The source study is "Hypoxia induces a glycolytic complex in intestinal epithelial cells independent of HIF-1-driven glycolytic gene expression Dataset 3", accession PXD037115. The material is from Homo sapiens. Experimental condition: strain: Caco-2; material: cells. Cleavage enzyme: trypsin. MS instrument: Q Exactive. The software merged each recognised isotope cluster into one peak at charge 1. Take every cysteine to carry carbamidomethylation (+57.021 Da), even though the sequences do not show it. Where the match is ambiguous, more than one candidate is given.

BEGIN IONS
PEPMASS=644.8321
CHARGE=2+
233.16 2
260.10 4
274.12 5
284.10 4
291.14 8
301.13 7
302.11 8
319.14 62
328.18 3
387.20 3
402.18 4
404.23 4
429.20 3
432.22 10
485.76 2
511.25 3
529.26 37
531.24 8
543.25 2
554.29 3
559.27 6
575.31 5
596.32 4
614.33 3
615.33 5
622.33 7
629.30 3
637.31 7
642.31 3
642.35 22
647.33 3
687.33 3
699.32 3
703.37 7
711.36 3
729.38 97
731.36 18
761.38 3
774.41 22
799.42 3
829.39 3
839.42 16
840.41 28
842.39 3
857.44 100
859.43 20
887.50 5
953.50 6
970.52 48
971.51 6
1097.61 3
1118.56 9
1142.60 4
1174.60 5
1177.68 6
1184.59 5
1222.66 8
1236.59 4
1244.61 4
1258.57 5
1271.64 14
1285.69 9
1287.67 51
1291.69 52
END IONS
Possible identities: not identified